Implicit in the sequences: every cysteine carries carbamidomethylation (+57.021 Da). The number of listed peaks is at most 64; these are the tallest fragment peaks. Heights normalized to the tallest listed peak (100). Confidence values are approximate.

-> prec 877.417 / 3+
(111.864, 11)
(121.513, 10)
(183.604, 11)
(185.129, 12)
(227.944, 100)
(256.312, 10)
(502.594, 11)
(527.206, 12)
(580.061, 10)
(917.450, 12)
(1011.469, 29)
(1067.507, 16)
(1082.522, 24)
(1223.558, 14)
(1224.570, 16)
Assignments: {"y8": 1011.469, "y9": 1082.522, "y11": 1224.570, "y22(2+)": 1223.558, "b2": 185.129}
Peptide call: IASPEGQDYLKGM(+15.99)AAAGNYAW(+31.99)VNR
Probability correct: 0.35
Runners-up: none found

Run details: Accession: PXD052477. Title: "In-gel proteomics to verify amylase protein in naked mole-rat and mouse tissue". The study covers Mus musculus and Heterocephalus glaber. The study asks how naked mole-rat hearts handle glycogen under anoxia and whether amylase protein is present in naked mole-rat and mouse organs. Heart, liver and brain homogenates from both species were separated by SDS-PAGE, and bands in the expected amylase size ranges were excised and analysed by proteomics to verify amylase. Sample details: extract: in-gel tryptic digest. The digest was prepared with trypsin. MS2 spectra: HCD, acquired on Orbitrap Exploris 480.